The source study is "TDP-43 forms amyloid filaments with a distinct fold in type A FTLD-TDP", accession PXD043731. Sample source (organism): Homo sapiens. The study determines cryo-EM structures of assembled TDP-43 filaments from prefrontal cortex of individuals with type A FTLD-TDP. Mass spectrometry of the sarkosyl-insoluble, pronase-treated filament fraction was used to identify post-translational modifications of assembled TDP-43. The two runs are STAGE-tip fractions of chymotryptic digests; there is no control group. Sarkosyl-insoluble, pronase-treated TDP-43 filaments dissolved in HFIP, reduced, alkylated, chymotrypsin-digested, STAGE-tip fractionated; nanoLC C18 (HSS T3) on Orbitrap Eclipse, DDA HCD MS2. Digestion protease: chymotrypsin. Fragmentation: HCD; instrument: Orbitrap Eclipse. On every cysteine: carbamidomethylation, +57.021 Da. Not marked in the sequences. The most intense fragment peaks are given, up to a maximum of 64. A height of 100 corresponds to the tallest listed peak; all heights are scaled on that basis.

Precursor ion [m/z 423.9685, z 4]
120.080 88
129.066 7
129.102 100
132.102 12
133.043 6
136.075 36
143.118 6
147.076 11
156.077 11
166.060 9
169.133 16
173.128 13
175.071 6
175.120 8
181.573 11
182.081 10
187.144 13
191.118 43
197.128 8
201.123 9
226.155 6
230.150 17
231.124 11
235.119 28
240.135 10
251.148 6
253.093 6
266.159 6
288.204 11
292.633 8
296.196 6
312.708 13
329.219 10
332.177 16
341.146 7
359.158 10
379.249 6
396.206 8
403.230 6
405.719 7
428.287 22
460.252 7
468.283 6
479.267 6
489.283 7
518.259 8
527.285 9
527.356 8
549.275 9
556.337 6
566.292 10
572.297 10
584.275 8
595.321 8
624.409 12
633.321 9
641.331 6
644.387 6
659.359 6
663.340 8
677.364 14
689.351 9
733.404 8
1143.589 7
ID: AFPPHHDTIKKECL, 0.90
Modified residues: only the fixed ones
Formula: C76H117N21O21S
Calculated mass: 1691.8454 Da
Precursor error: -0.3 ppm
Matched intensity: 25%
Source protein: Sarcosine dehydrogenase, mitochondrial (SARDH, Q9UL12)
Taxon: Homo sapiens
Neutral mass: 1691.845 Da
Order not shown by the fragments: A1-P3, P4-H5, H6-I9, K11-C13
Annotated peaks: 132.102 (y(1)) | 549.275 (y(4)) | 677.364 (y(5)) | 1143.589 (y(9)) | 572.297 (y(9)²⁺) | 689.351 (y(11)²⁺) | 659.359 (y(5)-H2O) | 191.118 (a(2)) | 120.080 (imm. F) | 133.043 (imm. C(cam))